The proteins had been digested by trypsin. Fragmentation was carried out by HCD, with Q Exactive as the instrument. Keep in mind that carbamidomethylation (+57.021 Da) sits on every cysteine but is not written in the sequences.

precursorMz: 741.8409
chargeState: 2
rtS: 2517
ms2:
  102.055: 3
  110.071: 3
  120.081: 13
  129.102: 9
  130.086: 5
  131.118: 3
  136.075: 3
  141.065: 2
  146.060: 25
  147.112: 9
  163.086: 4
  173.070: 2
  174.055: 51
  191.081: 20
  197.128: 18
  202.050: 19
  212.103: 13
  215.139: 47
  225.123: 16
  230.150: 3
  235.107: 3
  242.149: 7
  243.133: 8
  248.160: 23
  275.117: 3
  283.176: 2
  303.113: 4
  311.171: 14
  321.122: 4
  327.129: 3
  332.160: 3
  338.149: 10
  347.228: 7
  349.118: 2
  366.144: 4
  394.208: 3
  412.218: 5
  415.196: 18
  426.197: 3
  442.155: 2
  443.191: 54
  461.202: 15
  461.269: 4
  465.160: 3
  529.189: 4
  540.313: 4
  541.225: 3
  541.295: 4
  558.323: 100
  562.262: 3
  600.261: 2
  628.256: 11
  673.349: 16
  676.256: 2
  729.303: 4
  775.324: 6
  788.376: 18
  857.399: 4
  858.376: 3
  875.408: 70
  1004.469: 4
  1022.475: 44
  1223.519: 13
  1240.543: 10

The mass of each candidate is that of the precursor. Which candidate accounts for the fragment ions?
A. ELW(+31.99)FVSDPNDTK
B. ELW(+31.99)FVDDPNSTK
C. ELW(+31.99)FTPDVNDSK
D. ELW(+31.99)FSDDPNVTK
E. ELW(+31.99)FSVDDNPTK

D fits best. Count of matched b and y ions: 7 for A, 7 for B, 6 for C, 12 for D and 8 for E.

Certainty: 90%
Fragment assignments: 147.112 is y1, 248.160 is y2, 347.228 is y3, 461.269 is y4, 558.323 is y5, 673.349 is y6, 788.376 is y7, 875.408 is y8, 1022.475 is y9, 1240.543 is y10, 243.133 is b2, 461.202 is b3, 129.102 is y1-H2O, 130.086 is y1-NH3, 230.150 is y2-H2O, 540.313 is y5-H2O, 541.295 is y5-NH3, 857.399 is y8-H2O, 858.376 is y8-NH3, 1004.469 is y9-H2O, 1223.519 is y10-NH3, 225.123 is b2-H2O, 443.191 is b3-H2O, 102.055 is a1, 215.139 is a2, 212.103 is int(PN), 235.107 is int(FS), 311.171 is int(PNV), 327.129 is int(DPN), 332.160 is int(LW(+31.99)), 338.149 is int(W(+31.99)F-CO), 366.144 is int(W(+31.99)F), 412.218 is int(PNVT), 426.197 is int(DPNV), 442.155 is int(DDPN), 465.160 is int(FSDD), 120.081 is imm(F)